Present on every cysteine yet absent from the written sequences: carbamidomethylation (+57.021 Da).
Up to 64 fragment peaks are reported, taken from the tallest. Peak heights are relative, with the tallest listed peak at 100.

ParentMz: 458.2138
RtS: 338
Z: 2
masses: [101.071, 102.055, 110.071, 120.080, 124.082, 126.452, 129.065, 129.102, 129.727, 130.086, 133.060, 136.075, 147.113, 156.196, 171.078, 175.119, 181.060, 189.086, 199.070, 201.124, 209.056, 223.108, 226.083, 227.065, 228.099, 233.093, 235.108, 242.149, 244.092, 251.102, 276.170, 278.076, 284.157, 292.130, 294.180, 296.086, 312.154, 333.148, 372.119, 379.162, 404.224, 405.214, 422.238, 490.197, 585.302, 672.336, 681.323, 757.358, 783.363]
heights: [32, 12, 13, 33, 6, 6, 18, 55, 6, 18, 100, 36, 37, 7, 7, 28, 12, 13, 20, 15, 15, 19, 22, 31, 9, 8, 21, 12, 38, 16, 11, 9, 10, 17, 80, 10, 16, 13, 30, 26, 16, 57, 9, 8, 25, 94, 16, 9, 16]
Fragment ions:
| m/z | ion |
|---|---|
| 147.113 | y1 +K |
| 294.180 | y2 +F |
| 422.238 | y3 +Q |
| 585.302 | y4 +Y |
| 672.336 | y5 +S |
| 244.092 | b2 +DQ |
| 129.102 | y1-H2O |
| 130.086 | y1-NH3 |
| 276.170 | y2-H2O |
| 405.214 | y3-NH3 |
| 783.363 | y6-NH3 |
| 226.083 | b2-H2O |
| 227.065 | b2-NH3 |
| 223.108 | internal SY-CO |
| 233.093 | internal SY-H2O |
| 251.102 | internal SY |
| 292.130 | internal YQ |
| 379.162 | internal QSY |
| 101.071 | imm. Q |
| 120.080 | imm. F |
| 136.075 | imm. Y |
Best match: DQSYQFK
Assignment confidence: 98%
Modified residues: none; Formula: C41H58N10O14; Theoretical neutral mass: 914.4134 Da; Precursor error: -0.4 ppm; Matched intensity: 60%; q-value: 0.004; Order taken from the database: D1-Q2

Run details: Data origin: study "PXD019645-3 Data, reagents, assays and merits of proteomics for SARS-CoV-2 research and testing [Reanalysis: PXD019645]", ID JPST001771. The sample: material: cells. The digesting enzyme was trypsin. Spectrometer: Orbitrap Fusion Lumos.